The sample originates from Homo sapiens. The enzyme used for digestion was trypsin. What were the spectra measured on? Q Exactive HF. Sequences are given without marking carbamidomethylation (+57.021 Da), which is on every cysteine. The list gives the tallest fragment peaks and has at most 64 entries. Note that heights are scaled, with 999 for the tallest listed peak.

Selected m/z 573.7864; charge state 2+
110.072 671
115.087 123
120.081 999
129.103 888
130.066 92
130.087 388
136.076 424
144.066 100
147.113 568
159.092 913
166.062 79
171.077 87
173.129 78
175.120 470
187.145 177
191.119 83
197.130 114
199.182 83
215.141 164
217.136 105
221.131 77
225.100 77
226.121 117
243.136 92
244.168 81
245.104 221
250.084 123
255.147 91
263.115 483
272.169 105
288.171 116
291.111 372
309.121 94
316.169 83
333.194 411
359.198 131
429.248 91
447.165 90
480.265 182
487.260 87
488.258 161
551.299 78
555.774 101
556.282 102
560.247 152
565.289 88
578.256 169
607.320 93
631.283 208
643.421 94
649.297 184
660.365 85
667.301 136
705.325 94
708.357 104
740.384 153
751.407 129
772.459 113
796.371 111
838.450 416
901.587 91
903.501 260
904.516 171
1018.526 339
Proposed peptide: (ac)-EHSSLAFWK (confidence 80%)
Marked peaks:
110.072 671 immonium H
115.087 123 none
120.081 999 immonium F
129.103 888 y1-H2O
130.066 92 none
130.087 388 y1-NH3
136.076 424 none
144.066 100 a1
147.113 568 y1
159.092 913 immonium W
166.062 79 none
171.077 87 none
173.129 78 none
175.120 470 none
187.145 177 none
191.119 83 none
197.130 114 none
199.182 83 none
215.141 164 none
217.136 105 none
221.131 77 none
225.100 77 internal-HS
226.121 117 none
243.136 92 none
244.168 81 none
245.104 221 none
250.084 123 none
255.147 91 none
263.115 483 none
272.169 105 none
288.171 116 none
291.111 372 b2-H2O
309.121 94 b2
316.169 83 y2-NH3
333.194 411 y2
359.198 131 none
429.248 91 none
447.165 90 none
480.265 182 y3
487.260 87 none
488.258 161 y8²⁺
551.299 78 y4
555.774 101 none
556.282 102 none
560.247 152 none
565.289 88 none
578.256 169 b5-H2O
607.320 93 none
631.283 208 none
643.421 94 none
649.297 184 b6-H2O
660.365 85 none
667.301 136 b6
705.325 94 none
708.357 104 none
740.384 153 none
751.407 129 y6
772.459 113 none
796.371 111 b7-H2O
838.450 416 y7
901.587 91 none
903.501 260 none
904.516 171 none
1018.526 339 none